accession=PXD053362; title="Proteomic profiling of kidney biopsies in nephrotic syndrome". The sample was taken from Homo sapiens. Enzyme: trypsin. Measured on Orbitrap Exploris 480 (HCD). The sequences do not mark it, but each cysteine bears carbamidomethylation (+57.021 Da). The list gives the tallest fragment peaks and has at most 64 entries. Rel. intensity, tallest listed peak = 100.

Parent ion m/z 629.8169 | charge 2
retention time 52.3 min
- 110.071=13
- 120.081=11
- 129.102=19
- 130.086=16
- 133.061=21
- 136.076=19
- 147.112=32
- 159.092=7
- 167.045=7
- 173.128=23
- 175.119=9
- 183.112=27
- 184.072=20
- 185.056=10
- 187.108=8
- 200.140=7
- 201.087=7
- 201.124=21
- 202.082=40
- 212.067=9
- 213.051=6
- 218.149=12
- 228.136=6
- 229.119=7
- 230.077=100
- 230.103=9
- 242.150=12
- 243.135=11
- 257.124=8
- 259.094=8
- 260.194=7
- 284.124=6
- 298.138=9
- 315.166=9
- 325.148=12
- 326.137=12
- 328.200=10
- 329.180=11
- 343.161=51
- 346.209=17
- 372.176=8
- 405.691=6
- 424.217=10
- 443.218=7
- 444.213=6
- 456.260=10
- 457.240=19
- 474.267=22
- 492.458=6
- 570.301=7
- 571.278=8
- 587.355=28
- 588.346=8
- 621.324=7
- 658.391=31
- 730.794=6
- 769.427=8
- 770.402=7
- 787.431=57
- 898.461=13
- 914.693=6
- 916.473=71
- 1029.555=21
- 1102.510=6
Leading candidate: NDLEEALQQAK [very high]
Elemental formula: C52H87N15O21
Monoisotopic mass: 1257.6201 Da
Share of listed intensity explained: 71%
Bonds covered: 9 of 10
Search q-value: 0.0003
Source protein: Keratin, type II cytoskeletal 2 epidermal (KRT2, P35908)
Precursor neutral mass: 1257.619 Da
Specificity: one end was not made by the enzyme
Residues whose order the peaks leave open: N1-D2
Peak identities: y1-H2O (129.10), y1-NH3 (130.09), y1 (147.11), y2-H2O (200.14), internal EA (201.09), y2-NH3 (201.12), a2 (202.08), b2-H2O (212.07), b2-NH3 (213.05), y2 (218.15), internal DL (229.12), b2 (230.08), internal LQ (242.15), internal LE (243.14), internal QQ (257.12), internal EE (259.09), a3 (315.17), b3-H2O (325.15), b3-NH3 (326.14), y3-H2O (328.20), y3-NH3 (329.18), b3 (343.16), y3 (346.21), internal LEE (372.18), y4-H2O (456.26), y4-NH3 (457.24), y4 (474.27), y5 (587.36), y6 (658.39), y7-H2O (769.43), y7-NH3 (770.40), y7 (787.43), y8-H2O (898.46), y8 (916.47), y9 (1029.56)